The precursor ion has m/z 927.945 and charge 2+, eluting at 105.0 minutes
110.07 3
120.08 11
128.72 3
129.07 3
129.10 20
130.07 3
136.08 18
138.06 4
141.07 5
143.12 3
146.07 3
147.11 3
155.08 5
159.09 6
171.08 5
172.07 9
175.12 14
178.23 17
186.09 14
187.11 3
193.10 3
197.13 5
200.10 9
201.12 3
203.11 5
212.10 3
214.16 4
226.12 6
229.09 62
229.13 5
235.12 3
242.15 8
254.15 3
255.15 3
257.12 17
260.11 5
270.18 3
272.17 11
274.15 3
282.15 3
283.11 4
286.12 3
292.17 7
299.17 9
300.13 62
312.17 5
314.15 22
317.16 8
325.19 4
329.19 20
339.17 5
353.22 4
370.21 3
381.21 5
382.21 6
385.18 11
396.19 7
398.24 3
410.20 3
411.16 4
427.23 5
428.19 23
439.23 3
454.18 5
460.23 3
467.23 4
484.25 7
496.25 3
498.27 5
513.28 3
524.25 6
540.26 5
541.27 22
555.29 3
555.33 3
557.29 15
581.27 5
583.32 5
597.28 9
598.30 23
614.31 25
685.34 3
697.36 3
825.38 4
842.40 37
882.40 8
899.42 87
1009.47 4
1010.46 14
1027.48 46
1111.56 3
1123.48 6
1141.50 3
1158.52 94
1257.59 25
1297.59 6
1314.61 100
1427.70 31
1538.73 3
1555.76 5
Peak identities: 175.12 = y1, 272.17 = y2, 329.19 = y3, 460.23 = y4, 557.29 = y5, 614.31 = y6, 842.40 = y8, 899.42 = y9, 1027.48 = y10, 1158.52 = y11, 1257.59 = y12, 1314.61 = y13, 1427.70 = y14, 1555.76 = y15, 172.07 = b2, 229.09 = b3, 300.13 = b4, 428.19 = b5, 541.27 = b6, 598.30 = b7, 697.36 = b8, 255.15 = y2-NH3, 312.17 = y3-NH3, 540.26 = y5-NH3, 597.28 = y6-NH3, 825.38 = y8-NH3, 882.40 = y9-NH3, 1010.46 = y10-NH3, 1141.50 = y11-NH3, 1297.59 = y13-NH3, 1538.73 = y15-NH3, 411.16 = b5-NH3, 524.25 = b6-NH3, 581.27 = b7-NH3, 513.28 = a6, 129.07 = internal GA, 155.08 = internal GP, 186.09 = internal QG, 200.10 = internal AQ, 214.16 = internal QL-CO, 242.15 = internal QL, 257.12 = internal GAQ, 260.11 = internal MQ, 270.18 = internal LGV, 286.12 = internal GPM, 299.17 = internal QLG, 314.15 = internal GGAQ, 370.21 = internal GAQL, 398.24 = internal QLGV
Assignment: (carb)-AGGAQLGVMQGPMGPMGPR
Chance of being right: 0.85
Mods: carbamylation on the N-terminus
Molecular formula: C76H127N25O23S3
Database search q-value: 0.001
Organism: Homo sapiens

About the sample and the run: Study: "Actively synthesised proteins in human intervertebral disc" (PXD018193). The origin of the sample is Homo sapiens. Sample conditions: material: nucleus pulposus; treatment: ex vivo explant culture with heavy arginine and lysine in hypoxia (1% oxygen); time: 7 days; medium: arginine- and lysine-free alpha-MEM with 10% dialysed FBS, Arg6 and Lys4. Enzyme: trypsin. Instrument: Orbitrap Fusion Lumos (fragmentation by HCD).